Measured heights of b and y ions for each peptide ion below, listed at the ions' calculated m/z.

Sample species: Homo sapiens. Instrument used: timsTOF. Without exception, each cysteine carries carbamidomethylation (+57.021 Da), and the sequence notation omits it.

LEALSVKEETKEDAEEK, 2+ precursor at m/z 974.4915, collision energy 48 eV
mz[1335.627] = 48 y11
mz[1207.532] = 31 y10
mz[1100.583] = 43 b10
mz[1078.490] = 48 y9
mz[870.493] = 64 b8
mz[848.400] = 55 y7
mz[741.451] = 61 b7
mz[613.356] = 54 b6
mz[591.262] = 46 y5
mz[514.287] = 58 b5
mz[314.171] = 100 b3

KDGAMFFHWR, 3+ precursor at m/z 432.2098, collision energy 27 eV
mz[797.365] = 14 b7
mz[792.394] = 27 y5
mz[650.297] = 100 b6
mz[503.228] = 16 b5
mz[498.257] = 22 y3
mz[372.188] = 68 b4
mz[361.198] = 65 y2
mz[249.632] = 86 y3^2+

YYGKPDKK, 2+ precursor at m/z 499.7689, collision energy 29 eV
mz[835.467] = 32 y7
mz[724.330] = 17 b6
mz[672.404] = 66 y6
mz[615.382] = 100 y5
mz[609.303] = 50 b5
mz[512.250] = 30 b4
mz[487.287] = 73 y4
mz[390.235] = 63 y3
mz[327.134] = 59 b2

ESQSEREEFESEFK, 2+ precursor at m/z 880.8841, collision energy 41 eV
mz[1200.553] = 45 y9
mz[975.401] = 46 b8
mz[786.367] = 50 y6
mz[639.298] = 65 y5
mz[510.256] = 31 y4
mz[294.181] = 100 y2
mz[217.082] = 74 b2

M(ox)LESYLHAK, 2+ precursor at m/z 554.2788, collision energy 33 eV
mz[960.515] = 23 y8
mz[847.431] = 62 y7
mz[718.388] = 33 y6
mz[631.356] = 70 y5
mz[468.293] = 47 y4
mz[355.209] = 100 y3

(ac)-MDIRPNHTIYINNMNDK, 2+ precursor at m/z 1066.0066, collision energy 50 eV
mz[1007.473] = 45 b8
mz[906.425] = 71 b7
mz[848.393] = 95 y7
mz[769.366] = 98 b6
mz[735.309] = 100 y6
mz[621.266] = 88 y5
mz[558.270] = 69 b4
mz[507.223] = 80 y4

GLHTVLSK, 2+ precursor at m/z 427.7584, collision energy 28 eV
mz[684.404] = 53 y6
mz[621.372] = 44 b6
mz[547.345] = 66 y5
mz[508.288] = 86 b5
mz[446.297] = 66 y4
mz[409.219] = 100 b4
mz[347.229] = 67 y3
mz[308.172] = 52 b3
mz[234.145] = 27 y2

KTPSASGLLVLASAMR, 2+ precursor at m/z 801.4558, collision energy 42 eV
mz[1372.762] = 65 y14
mz[1117.640] = 68 y11
mz[1067.646] = 97 b11
mz[1030.608] = 44 y10
mz[973.586] = 26 y9
mz[860.502] = 63 y8
mz[855.493] = 88 b9
mz[747.418] = 100 y7
mz[648.350] = 93 y6
mz[572.304] = 84 b6
mz[485.272] = 88 b5
mz[464.229] = 53 y4
mz[306.159] = 96 y2

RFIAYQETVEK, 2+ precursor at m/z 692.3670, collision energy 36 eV
mz[1237.621] = 19 b10
mz[1108.579] = 33 b9
mz[1080.557] = 31 y9
mz[1009.510] = 25 b8
mz[967.473] = 39 y8
mz[908.462] = 75 b7
mz[896.436] = 28 y7
mz[779.420] = 51 b6
mz[651.361] = 31 b5
mz[488.298] = 49 b4
mz[476.271] = 100 y4
mz[417.261] = 40 b3
mz[375.224] = 41 y3
mz[276.155] = 34 y2

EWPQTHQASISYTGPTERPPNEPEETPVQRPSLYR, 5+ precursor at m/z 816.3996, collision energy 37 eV
mz[1178.559] = 32 b10
mz[1147.580] = 59 y19^2+
mz[1065.475] = 100 b9
mz[956.482] = 11 y16^2+
mz[907.406] = 84 b7
mz[786.412] = 84 y13^2+
mz[608.844] = 73 y10^2+
mz[533.241] = 57 b9^2+

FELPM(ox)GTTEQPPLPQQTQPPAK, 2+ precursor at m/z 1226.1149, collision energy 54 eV
mz[1301.721] = 32 y12
mz[1150.509] = 100 b10
mz[994.532] = 39 y9
mz[412.255] = 75 y4
mz[390.202] = 83 b3

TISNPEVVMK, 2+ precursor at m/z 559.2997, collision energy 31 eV
mz[1016.544] = 5 y9
mz[903.460] = 64 y8
mz[840.446] = 25 b8
mz[816.428] = 51 y7
mz[702.385] = 100 y6
mz[605.333] = 42 y5
mz[476.290] = 52 y4
mz[416.214] = 37 b4
mz[377.222] = 42 y3
mz[302.171] = 95 b3
mz[215.139] = 24 b2

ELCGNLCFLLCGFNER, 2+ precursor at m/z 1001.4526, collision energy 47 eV
mz[1428.676] = 43 y11
mz[1155.562] = 41 y9
mz[1008.493] = 19 y8
mz[994.412] = 41 b8
mz[895.409] = 100 y7
mz[847.344] = 35 b7
mz[782.325] = 60 y6
mz[687.313] = 35 b6
mz[622.294] = 36 y5
mz[574.229] = 26 b5
mz[460.186] = 34 b4
mz[418.204] = 46 y3

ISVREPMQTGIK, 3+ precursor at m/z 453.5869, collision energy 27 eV
mz[1099.556] = 12 b10
mz[1059.562] = 10 y9
mz[903.460] = 7 y8
mz[813.429] = 12 b7
mz[774.418] = 19 y7
mz[682.388] = 15 b6
mz[677.365] = 18 y6
mz[623.335] = 100 y11^2+
mz[585.336] = 23 b5
mz[579.819] = 47 y10^2+
mz[550.282] = 37 b10^2+
mz[546.325] = 44 y5
mz[530.284] = 26 y9^2+
mz[418.266] = 41 y4
mz[317.218] = 22 y3
mz[260.197] = 24 y2